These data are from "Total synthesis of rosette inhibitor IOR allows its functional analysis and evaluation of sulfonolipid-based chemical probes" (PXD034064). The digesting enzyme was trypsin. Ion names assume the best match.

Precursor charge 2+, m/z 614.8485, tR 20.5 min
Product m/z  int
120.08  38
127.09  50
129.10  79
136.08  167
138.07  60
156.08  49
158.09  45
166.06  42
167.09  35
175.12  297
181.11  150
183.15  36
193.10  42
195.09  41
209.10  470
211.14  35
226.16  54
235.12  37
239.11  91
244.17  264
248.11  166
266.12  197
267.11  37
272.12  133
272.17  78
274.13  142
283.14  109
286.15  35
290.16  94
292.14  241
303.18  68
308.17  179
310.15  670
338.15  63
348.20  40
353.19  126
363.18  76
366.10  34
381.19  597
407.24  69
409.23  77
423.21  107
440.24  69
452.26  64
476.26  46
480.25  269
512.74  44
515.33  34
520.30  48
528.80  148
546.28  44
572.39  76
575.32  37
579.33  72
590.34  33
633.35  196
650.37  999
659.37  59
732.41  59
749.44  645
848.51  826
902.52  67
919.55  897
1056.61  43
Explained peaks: [(175.12, "y1"), (303.18, "y2"), (440.24, "y3"), (650.37, "y5"), (749.44, "y6"), (848.51, "y7"), (919.55, "y8"), (1056.61, "y9"), (528.80, "y9++"), (310.15, "b3"), (381.19, "b4"), (480.25, "b5"), (579.33, "b6"), (158.09, "y1-NH3"), (286.15, "y2-NH3"), (423.21, "y3-NH3"), (633.35, "y5-NH3"), (732.41, "y6-NH3"), (902.52, "y8-NH3"), (292.14, "b3-H2O"), (363.18, "b4-H2O"), (353.19, "a4"), (452.26, "a5"), (181.11, "internal HA-CO"), (183.15, "internal PL-CO"), (209.10, "internal HA"), (211.14, "internal PL"), (239.11, "internal TH"), (266.12, "internal HQ"), (308.17, "internal HAV"), (348.20, "internal PLH"), (407.24, "internal HAVV"), (476.26, "internal PLHQ")]
Matches: {"ATHAVVPLHQR": "very strong"}
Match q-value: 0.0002 | Protein match: Kinesin motor domain-containing protein (PTSG_00960, F2TXZ8) | Protein positions: 188-198 | Stretches of unproven order: A1-T2, P7-L8